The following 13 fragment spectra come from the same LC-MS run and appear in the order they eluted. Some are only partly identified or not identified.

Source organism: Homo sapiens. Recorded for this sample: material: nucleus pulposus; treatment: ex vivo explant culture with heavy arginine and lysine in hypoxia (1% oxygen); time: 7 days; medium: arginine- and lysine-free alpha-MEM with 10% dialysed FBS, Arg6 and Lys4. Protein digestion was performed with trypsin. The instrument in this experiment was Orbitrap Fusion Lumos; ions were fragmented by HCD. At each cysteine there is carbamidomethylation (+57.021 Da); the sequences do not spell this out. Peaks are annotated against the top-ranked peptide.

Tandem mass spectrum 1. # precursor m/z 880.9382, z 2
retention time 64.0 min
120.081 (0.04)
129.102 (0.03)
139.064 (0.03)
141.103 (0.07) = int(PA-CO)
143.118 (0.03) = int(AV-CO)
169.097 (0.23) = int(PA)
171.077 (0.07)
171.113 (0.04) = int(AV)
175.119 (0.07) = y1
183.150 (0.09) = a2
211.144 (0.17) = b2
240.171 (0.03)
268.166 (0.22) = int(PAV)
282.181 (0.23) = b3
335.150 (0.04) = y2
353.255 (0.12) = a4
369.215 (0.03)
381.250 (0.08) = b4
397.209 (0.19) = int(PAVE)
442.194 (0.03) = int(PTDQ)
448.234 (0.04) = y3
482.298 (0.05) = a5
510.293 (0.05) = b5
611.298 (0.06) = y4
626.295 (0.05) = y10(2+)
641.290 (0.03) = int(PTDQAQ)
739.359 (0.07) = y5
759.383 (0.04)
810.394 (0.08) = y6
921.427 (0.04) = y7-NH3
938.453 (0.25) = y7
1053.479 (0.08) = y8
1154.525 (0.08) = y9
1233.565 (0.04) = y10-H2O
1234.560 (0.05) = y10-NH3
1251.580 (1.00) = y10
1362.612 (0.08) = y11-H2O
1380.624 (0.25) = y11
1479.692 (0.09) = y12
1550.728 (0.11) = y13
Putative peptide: LPAVEPTDQAQYLCR - 99%
Monoisotopic mass: 1759.8563 Da
Error: +3.1 ppm
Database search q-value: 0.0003
Measured neutral mass: 1759.862 Da

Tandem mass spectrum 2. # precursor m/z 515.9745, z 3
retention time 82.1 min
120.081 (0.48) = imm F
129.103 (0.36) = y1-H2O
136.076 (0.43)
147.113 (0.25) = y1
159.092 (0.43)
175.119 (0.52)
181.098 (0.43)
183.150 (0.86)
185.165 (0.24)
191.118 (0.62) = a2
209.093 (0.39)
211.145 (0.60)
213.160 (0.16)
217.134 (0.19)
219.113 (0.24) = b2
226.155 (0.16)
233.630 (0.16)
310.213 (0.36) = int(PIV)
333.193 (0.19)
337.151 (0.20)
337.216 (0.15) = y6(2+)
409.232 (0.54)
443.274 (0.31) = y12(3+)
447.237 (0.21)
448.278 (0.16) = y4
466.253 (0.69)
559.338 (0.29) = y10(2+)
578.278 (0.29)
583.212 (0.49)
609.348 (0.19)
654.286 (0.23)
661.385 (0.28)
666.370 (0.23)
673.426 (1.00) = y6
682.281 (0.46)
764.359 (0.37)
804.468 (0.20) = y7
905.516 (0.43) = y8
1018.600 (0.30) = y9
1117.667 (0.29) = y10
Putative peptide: FAPIVLTMPKTSLK - 99%
Monoisotopic mass: 1544.9000 Da
Error: +1.1 ppm
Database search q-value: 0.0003
Measured neutral mass: 1544.902 Da
Further peaks fit a co-eluting peptide: HGTDDGVVWMNWK, 3+, precursor 515.57. Ions: 333.193 = y2, 447.237 = y3, 578.278 = y4, 583.212 = b6, 682.281 = b7, 764.359 = y5

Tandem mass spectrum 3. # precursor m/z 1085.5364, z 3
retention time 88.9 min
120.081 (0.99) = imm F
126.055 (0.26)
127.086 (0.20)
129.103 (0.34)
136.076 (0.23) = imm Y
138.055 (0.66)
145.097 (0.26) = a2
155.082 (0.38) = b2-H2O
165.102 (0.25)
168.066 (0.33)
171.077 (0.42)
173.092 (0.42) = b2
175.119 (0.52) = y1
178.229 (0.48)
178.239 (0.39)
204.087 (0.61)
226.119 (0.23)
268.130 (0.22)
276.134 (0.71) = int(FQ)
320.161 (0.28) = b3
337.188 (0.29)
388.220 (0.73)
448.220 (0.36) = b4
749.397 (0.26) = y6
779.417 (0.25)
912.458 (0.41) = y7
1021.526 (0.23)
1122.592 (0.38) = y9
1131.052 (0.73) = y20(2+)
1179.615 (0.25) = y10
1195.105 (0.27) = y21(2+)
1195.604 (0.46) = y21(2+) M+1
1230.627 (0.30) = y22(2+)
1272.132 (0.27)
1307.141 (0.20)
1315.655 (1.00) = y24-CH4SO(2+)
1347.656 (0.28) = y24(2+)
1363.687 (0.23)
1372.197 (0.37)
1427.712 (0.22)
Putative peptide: TAFQISM[Oxidation]AKPRPNSAEESNGPIYAFENLR - 90%
Monoisotopic mass: 3253.5826 Da
Error: +1.5 ppm
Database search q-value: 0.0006
Measured neutral mass: 3253.587 Da

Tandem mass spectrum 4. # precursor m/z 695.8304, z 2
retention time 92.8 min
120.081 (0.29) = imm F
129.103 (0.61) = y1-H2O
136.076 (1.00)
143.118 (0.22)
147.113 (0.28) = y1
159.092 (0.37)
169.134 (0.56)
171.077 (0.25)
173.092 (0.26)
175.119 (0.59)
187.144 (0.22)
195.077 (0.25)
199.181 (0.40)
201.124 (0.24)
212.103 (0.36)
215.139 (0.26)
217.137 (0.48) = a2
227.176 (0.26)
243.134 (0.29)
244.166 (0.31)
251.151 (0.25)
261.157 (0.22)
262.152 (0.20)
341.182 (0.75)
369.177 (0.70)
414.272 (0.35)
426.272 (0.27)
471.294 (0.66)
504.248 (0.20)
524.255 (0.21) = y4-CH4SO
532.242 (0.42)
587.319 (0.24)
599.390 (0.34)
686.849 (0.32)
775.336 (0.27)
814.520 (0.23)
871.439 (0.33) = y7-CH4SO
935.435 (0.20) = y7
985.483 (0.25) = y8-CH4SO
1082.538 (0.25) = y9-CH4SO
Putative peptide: IMPNSFIM[Oxidation]M[Oxidation]FK - 60%
Measured neutral mass: 1389.646 Da

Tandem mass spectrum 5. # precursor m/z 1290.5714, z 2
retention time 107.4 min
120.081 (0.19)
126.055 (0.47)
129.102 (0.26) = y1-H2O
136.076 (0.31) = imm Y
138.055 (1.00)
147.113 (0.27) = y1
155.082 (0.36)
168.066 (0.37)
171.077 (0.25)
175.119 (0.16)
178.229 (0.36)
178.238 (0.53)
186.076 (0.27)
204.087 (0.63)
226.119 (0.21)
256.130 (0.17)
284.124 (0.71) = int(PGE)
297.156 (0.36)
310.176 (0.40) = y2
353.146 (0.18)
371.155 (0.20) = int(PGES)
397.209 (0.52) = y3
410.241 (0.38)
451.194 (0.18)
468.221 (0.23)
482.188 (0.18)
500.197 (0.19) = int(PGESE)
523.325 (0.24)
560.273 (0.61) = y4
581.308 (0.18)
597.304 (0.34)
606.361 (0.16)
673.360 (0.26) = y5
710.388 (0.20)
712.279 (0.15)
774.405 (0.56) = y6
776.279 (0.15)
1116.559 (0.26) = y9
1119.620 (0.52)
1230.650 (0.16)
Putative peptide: SLPGESEEMM[Oxidation]EEVDQVTLYSYK - 50%; alternatively SLPGESEEM[Oxidation]MEEVDQVTLYSYK - 40%
Localization is not certain.
Measured neutral mass: 2579.128 Da

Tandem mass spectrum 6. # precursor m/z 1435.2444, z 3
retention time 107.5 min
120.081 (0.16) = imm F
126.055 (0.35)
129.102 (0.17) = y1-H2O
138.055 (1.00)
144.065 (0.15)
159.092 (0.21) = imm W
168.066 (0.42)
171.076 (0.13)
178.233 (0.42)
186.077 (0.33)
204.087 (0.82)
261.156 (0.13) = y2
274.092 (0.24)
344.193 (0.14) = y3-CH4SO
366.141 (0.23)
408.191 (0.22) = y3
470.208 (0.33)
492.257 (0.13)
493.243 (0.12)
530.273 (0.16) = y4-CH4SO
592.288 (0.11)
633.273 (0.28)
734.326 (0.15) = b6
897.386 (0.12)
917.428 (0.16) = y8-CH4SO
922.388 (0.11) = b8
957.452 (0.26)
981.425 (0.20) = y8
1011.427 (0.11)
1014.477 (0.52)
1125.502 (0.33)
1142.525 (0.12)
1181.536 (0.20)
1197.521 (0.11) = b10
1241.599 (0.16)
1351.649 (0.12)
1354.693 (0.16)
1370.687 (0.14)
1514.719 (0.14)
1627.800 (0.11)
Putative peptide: FFTSHNGMQFSTWDNDNDKFEGNCAEQDGSGWWM[Oxidation]NK - 60%
Measured neutral mass: 4302.711 Da

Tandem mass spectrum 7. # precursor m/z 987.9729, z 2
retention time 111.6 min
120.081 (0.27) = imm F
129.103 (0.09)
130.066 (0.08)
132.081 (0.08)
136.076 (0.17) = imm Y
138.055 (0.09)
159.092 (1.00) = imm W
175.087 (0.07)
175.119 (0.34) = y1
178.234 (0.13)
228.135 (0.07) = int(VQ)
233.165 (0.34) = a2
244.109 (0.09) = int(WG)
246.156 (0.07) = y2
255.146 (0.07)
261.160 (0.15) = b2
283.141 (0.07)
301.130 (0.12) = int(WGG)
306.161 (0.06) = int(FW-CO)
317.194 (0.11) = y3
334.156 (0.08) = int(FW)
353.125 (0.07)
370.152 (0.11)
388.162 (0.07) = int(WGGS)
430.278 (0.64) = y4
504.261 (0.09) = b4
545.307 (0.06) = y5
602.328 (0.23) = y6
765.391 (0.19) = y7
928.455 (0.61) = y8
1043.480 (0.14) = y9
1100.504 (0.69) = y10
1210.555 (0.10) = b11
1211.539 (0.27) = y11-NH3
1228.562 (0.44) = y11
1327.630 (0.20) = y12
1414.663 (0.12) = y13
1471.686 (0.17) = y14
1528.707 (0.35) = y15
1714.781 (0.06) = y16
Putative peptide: LFWGGSVQGDYYGDLAAR - 99%
Monoisotopic mass: 1973.9272 Da
Error: +2.1 ppm
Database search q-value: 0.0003
Measured neutral mass: 1973.931 Da

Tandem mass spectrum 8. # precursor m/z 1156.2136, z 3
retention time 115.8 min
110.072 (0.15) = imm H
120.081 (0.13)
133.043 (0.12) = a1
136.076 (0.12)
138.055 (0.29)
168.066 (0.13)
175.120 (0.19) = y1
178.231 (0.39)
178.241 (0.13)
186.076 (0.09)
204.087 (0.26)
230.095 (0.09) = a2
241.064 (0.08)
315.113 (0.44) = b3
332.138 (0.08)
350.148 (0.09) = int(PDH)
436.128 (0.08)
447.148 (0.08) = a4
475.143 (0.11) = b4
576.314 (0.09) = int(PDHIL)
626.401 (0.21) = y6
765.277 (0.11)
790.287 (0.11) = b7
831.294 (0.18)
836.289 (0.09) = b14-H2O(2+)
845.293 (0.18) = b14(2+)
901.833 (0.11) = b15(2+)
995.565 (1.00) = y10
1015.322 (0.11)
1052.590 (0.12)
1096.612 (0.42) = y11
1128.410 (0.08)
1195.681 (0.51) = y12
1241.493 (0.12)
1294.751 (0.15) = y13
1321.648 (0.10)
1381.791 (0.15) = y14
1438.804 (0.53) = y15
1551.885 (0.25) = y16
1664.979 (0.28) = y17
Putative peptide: CPGCSLDTCECPDHILLGSVVTPSGQPLLGAR - 90%
Monoisotopic mass: 3465.6149 Da
Error: +1.2 ppm
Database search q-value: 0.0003
Measured neutral mass: 3465.619 Da

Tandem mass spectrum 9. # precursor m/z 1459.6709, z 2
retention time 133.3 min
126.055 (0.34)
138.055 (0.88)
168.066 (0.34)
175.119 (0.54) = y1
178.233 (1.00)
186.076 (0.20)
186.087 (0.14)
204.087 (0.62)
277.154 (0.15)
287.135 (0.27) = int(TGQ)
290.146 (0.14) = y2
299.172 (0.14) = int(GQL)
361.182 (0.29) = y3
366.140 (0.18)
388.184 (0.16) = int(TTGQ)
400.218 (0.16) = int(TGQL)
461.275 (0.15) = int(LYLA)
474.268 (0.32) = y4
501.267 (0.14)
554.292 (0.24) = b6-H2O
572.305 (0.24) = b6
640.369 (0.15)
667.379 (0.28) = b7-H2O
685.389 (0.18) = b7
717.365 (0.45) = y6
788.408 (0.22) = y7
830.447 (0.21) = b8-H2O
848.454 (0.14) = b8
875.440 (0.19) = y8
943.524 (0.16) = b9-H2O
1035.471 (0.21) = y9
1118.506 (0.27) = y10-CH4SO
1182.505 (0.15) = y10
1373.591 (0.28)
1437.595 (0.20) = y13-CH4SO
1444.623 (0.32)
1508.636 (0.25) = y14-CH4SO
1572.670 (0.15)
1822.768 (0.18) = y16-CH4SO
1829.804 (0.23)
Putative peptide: LATTGQLYLAWQAGM[Oxidation]DM[Oxidation]CSAGWLADR - 90%
Monoisotopic mass: 2917.3197 Da
Error: +2.6 ppm
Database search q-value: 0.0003
Measured neutral mass: 2917.327 Da

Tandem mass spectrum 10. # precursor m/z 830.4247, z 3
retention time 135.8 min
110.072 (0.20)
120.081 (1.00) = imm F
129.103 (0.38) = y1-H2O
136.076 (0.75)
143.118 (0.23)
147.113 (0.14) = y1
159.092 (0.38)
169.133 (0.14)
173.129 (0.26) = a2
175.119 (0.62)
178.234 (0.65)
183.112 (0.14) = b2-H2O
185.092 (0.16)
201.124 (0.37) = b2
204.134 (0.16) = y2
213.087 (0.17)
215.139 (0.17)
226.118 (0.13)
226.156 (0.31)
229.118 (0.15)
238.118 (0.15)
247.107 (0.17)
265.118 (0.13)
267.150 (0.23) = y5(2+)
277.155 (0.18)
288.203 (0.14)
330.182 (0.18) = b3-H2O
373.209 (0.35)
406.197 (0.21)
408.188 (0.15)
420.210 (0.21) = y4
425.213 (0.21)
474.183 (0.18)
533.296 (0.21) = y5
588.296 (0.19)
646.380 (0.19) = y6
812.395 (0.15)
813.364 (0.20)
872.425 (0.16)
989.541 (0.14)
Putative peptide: VTFFGGSSSSPVNTFQTVLITDGK - 90%
Monoisotopic mass: 2488.2486 Da
Error: +1.5 ppm
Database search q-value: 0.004
Measured neutral mass: 2488.252 Da

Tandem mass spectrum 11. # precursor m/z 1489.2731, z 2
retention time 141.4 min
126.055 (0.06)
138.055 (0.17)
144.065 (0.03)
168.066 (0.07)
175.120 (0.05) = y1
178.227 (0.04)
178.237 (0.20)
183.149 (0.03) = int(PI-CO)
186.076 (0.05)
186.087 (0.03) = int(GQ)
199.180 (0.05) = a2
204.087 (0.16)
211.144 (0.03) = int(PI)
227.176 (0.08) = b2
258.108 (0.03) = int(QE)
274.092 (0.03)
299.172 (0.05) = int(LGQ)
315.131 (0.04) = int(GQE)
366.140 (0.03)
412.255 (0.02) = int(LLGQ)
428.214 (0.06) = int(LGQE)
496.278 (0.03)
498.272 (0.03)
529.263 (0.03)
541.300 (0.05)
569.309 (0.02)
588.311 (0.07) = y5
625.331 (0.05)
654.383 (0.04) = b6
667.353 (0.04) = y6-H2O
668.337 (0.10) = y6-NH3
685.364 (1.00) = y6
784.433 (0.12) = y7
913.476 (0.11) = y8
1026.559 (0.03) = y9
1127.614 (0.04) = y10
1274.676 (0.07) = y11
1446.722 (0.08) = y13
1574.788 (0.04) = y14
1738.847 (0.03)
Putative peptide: ILLGQEPIGFTAYQGDFTIEVPPSTQR - 90%
Monoisotopic mass: 2976.5233 Da
Error: +2.8 ppm
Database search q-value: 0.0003
Measured neutral mass: 2976.532 Da

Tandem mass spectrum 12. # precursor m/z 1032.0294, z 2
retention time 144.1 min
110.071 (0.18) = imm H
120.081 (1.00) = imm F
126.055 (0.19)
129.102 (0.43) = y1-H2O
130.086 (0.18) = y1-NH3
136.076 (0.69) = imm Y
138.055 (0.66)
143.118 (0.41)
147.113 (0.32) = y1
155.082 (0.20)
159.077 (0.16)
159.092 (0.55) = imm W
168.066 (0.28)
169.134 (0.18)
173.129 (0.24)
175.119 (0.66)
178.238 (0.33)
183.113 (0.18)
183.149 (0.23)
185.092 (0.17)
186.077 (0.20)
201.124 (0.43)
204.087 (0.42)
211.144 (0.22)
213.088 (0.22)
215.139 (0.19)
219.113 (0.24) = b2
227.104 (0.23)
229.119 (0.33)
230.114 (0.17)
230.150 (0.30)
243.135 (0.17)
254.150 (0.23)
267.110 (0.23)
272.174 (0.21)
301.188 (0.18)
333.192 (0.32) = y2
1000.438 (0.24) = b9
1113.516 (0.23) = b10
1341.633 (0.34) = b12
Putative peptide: FALEHEASDLVEIYLWK - 90%
Monoisotopic mass: 2062.0411 Da
Error: +1.5 ppm
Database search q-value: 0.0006
Measured neutral mass: 2062.044 Da

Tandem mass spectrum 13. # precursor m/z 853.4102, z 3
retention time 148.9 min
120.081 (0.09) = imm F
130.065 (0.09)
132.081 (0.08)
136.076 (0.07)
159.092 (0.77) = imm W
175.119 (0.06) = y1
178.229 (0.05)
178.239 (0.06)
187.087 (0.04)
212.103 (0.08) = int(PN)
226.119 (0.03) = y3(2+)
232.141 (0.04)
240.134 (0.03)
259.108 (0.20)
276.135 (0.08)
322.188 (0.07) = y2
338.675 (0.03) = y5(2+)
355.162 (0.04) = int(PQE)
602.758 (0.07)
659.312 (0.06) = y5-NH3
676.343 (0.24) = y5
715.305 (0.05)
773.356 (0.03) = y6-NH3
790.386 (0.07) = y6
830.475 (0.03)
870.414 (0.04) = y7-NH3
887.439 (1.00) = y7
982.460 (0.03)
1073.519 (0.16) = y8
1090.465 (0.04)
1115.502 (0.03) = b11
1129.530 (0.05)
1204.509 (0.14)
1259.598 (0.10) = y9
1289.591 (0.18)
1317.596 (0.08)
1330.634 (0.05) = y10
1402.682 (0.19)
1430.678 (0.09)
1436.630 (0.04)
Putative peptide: EGTPASWTGDLLAWWPNPQEFR - 90%
Monoisotopic mass: 2557.2026 Da
Error: +2.4 ppm
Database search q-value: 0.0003
Measured neutral mass: 2557.209 Da